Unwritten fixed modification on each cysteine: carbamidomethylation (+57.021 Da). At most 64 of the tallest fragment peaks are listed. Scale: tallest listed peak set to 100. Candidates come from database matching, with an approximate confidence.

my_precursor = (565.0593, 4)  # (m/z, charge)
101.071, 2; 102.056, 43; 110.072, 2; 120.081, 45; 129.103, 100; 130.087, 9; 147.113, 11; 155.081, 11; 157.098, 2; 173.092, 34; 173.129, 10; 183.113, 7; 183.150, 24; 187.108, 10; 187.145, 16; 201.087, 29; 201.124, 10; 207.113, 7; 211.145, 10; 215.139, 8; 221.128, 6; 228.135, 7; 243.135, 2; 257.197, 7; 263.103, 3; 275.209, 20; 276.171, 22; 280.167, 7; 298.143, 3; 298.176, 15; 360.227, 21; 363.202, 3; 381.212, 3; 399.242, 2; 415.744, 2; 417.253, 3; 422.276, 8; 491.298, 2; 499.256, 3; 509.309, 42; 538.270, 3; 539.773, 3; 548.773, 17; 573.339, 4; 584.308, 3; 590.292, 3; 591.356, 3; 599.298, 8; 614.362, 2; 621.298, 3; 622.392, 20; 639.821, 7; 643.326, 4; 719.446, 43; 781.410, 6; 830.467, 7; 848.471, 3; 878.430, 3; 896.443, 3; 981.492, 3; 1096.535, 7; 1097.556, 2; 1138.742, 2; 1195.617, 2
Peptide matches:
1. AEFKKETFDVTLEPLSFKK: 0.99
Elemental formula: C106H165N23O31
Theoretical neutral mass: 2256.2042 Da
Explained intensity: 83%
Cleavages seen: 8 of 18
Species: Homo sapiens
Measured neutral mass: 2256.208 Da
Order not shown by the fragments: A1-E2, F3-D9, V10-E13
Assignments: 147.113 (y(1)+); 275.209 (y(2)+); 422.276 (y(3)+); 509.309 (y(4)+); 622.392 (y(5)+); 719.446 (y(6)+); 360.227 (y(6)++); 201.087 (b(2)+); 1096.535 (b(9)+); 548.773 (b(9)++); 129.103 (y(1)-H2O+); 130.087 (y(1)-NH3+); 257.197 (y(2)-H2O+); 491.298 (y(4)-H2O+); 415.744 (y(7)-H2O++); 639.821 (b(11)-H2O++); 173.092 (a(2)+); 173.129 (VT-CO internal); 183.113 (VT-H2O internal); 183.150 (PL-CO internal); 187.145 (TL-CO internal); 201.124 (VT internal); 211.145 (PL internal); 215.139 (TL internal); 243.135 (LE internal); 263.103 (FD internal); 276.171 (FK internal); 280.167 (PLS-H2O internal); 298.176 (PLS internal); 363.202 (SFK internal); 573.339 (PLSFK internal); 102.056 (immonium E); 120.081 (immonium F)

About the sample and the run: The sample was obtained from Homo sapiens. Proteins were digested with trypsin. Note that fragmentation was by HCD.